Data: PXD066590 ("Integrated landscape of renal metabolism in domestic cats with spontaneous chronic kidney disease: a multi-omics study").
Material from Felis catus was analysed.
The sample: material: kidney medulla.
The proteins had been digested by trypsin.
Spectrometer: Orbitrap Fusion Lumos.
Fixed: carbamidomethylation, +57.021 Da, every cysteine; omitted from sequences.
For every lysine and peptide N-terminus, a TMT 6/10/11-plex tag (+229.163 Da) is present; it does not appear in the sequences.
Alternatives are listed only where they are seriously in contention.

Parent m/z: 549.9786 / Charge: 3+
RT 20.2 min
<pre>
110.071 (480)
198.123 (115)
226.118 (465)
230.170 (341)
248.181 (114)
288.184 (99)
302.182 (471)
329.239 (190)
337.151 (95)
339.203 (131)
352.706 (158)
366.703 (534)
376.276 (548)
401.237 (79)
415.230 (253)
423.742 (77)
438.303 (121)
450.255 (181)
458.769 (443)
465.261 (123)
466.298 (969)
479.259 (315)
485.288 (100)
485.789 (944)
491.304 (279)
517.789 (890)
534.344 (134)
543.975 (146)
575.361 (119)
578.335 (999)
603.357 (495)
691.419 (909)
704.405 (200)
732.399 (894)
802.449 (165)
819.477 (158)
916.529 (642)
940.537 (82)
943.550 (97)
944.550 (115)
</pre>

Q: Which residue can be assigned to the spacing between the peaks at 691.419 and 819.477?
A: For a gap of 128.058, the match is glutamine (Q), with residue mass 128.059.

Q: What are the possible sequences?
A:
  VHHEPQLSDK, secure, 99%

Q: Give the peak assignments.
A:
578.335,y_3
466.298,b_2
691.419,y_4
732.399,b_4
916.529,y_6
376.276,y_1
366.703,b_4^2
603.357,b_3
110.071,H immonium
302.182,b_3^2
226.118,PQ internal
458.769,y_6^2
230.170,tag ion
479.259,b_6^2
491.304,y_2
415.230,b_5^2
704.405,a_4
329.239,b_1
450.255,y_6-NH3^2
802.449,y_5-NH3
819.477,y_5
543.975,prec-H2O^3
339.203,PQL internal
438.303,a_2
575.361,a_3
198.123,PQ-CO internal
401.237,y_5-H2O^2

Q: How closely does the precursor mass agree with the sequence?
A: By calculation the m/z is 549.9788, which means an error of -0.4 ppm.